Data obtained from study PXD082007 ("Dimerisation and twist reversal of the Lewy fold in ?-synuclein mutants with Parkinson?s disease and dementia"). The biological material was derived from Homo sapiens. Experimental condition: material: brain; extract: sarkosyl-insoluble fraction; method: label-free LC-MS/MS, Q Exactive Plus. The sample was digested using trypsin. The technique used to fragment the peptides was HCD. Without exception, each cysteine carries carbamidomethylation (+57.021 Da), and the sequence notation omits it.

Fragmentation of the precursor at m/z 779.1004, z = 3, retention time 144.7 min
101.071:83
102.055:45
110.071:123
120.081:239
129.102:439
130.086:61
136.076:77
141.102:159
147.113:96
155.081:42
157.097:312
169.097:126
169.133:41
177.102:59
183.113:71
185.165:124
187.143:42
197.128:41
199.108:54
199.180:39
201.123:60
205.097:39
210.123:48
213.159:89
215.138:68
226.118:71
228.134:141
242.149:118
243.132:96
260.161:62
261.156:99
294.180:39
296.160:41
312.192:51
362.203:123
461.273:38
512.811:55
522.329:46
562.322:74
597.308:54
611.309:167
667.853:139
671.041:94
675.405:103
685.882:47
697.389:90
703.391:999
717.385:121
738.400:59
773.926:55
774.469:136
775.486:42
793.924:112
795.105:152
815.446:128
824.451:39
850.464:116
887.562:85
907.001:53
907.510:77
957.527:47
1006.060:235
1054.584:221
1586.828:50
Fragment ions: 147.113 = y1+; 261.156 = y2+; 362.203 = y3+; 461.273 = y4+; 562.322 = y5+; 675.405 = y6+; 774.469 = y7+; 887.562 = y8+; 512.811 = y9++; 685.882 = y13++; 1586.828 = y15+; 793.924 = y15++; 850.464 = y16++; 907.001 = y17++; 957.527 = y18++; 1006.060 = y19++; 1054.584 = y20++; 703.391 = y20+++; 157.097 = b2+; 228.134 = b3+; 130.086 = y1-NH3+; 210.123 = b3-H2O+; 129.102 = a2+; 294.180 = int PTL-H2O; 296.160 = int PPT; 312.192 = int PTL; 522.329 = int PPTLI; 110.071 = imm H; 907.510 = y17++ 13C
First choice: GVAPPTLITDSTGTHLVLTVTNK
Estimated confidence: firm
Theoretical neutral mass: 2334.2795 Da
Cleavages seen: 17 of 22
From protein: Myocardin-related transcription factor A (MRTFA, Q969V6)
Species: Homo sapiens
Stretches of unproven order: G1-V2, T9-D10, S11-T14